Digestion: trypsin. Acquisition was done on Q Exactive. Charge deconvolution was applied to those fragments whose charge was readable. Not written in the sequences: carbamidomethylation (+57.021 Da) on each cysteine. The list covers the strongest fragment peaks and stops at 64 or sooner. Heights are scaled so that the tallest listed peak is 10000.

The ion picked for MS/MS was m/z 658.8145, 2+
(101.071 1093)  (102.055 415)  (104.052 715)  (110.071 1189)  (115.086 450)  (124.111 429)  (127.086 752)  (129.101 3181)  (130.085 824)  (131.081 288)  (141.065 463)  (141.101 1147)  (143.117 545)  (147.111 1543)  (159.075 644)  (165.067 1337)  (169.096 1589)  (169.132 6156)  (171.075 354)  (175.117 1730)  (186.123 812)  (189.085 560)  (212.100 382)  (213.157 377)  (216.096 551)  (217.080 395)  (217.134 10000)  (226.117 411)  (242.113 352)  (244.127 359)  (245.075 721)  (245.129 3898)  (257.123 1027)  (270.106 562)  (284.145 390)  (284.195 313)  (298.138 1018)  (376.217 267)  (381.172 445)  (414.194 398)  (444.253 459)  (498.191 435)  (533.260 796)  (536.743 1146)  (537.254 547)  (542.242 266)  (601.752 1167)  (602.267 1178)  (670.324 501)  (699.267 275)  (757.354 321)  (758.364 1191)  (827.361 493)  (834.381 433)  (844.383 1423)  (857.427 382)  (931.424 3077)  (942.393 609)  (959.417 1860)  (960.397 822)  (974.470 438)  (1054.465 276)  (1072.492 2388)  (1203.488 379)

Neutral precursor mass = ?
The value is 1315.614 Da, the product of (m/z − 1.00728) and 2.

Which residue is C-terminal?
Lysine, symbol K.

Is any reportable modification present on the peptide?
None to report.

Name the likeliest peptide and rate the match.
IMIDSSHANSNK (99%)

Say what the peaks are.
104.05 M immonium, 110.07 H immonium, 129.10 y1-H2O, 130.09 y1-NH3, 147.11 y1, 217.13 a2, 244.13 y2-NH3, 245.13 b2, 533.26 y5, 536.74 y10^2, 602.27 y11^2, 670.32 y6, 757.35 y7, 827.36 y8-NH3, 844.38 y8, 942.39 y9-NH3, 959.42 y9, 1054.47 y10-H2O, 1072.49 y10